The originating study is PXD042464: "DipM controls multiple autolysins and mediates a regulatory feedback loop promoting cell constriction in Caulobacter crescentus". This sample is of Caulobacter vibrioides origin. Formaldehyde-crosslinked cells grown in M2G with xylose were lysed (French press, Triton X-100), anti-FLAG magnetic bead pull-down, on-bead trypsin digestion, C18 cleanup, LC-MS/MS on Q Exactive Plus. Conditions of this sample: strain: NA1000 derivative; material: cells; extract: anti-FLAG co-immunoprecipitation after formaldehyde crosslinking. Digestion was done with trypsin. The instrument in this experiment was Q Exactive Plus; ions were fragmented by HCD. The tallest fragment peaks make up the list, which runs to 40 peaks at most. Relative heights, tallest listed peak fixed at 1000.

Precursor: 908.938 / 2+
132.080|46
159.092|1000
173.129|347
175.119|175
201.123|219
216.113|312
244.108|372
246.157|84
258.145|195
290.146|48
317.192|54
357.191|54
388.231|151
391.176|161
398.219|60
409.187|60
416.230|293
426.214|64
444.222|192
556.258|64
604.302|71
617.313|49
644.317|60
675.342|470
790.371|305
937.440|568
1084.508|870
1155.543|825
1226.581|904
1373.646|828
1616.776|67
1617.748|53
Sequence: SLGWFAAFFDASEAAAR [secure]
Formula: C85H117N21O24
Monoisotopic mass: 1815.8580 Da
Share of listed intensity explained: 95%
Backbone bonds with an ion: 14 of 16
Protein match: Lysophospholipase L2 (CCNA_01808, A0A0H3C897)
Neutral mass: 1815.861 Da
Order not fixed by the main ion series: S1-L2, S12-E13
Fragment assignments:
imm W	159.092
a2	173.129
y1	175.119
b2	201.123
internal-GW-CO	216.113
internal-GW	244.108
y2	246.157
b3	258.145
y3	317.192
internal-LGW	357.191
y4	388.231
internal-GWF	391.176
a4	416.230
b4-H2O	426.214
b4	444.222
y6	604.302
b6-H2O	644.317
y7	675.342
y8	790.371
y9	937.440
y10	1084.508
y11	1155.543
y12	1226.581
y13	1373.646